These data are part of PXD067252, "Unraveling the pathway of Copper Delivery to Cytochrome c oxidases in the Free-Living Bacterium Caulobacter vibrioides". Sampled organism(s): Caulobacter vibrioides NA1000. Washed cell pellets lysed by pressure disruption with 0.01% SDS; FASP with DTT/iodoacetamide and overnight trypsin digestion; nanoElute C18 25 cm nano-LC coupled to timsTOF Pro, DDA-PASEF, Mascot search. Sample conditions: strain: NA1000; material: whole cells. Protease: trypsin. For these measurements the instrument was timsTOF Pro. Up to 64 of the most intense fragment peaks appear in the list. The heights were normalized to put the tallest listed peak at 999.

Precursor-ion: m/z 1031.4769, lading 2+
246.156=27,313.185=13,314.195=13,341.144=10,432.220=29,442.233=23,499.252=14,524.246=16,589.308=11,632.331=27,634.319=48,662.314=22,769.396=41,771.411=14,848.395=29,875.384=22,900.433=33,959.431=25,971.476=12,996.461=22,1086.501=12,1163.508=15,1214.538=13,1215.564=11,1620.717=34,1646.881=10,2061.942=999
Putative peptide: AAGLEGYWQDAMHSLADAR, probability 0.99
Modified residues: none
Elemental formula: C89H132N26O29S
Calculated mass: 2060.9374 Da
Share of listed intensity explained: 92%
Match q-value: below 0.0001
From protein: Omega-aminotransferase (aptA, Q9A3Q9)
Protein positions: 345-363
Taxon: Caulobacter vibrioides
Order not shown by the fragments: A1-L4, S14-L15, A16-D17, A18-R19
Fragment matches:
mz,ion
246.156,y2
313.185,b4
432.220,y4
442.233,b5
499.252,b6
632.331,y6
634.319,a7
662.314,b7
769.396,y7
848.395,b8
875.384,y15++
900.433,y8
959.431,b9-NH3
971.476,y9
1086.501,y10
1214.538,y11
1620.717,y14
2061.942,p